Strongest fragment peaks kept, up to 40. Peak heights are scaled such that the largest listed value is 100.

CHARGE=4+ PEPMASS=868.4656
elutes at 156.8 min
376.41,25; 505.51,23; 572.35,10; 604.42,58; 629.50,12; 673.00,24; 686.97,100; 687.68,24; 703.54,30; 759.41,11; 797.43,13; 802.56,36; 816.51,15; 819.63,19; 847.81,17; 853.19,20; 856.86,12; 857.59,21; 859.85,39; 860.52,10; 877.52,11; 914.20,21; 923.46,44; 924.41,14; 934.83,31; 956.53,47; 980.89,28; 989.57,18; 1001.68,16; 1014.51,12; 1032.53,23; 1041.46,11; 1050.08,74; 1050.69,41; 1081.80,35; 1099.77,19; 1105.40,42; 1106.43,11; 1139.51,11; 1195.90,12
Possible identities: no confident match

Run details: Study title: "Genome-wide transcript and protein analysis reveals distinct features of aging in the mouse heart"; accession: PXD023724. The sample analysed here came from Mus musculus. The sample: strain: Diversity Outbred; material: heart; mixed in run: 10 mice of ages 6, 12 and 18 months, both sexes. Enzymatic digestion was performed using trypsin. Measured on Orbitrap Fusion (CID). Fragment tolerance: 0.5 m/z.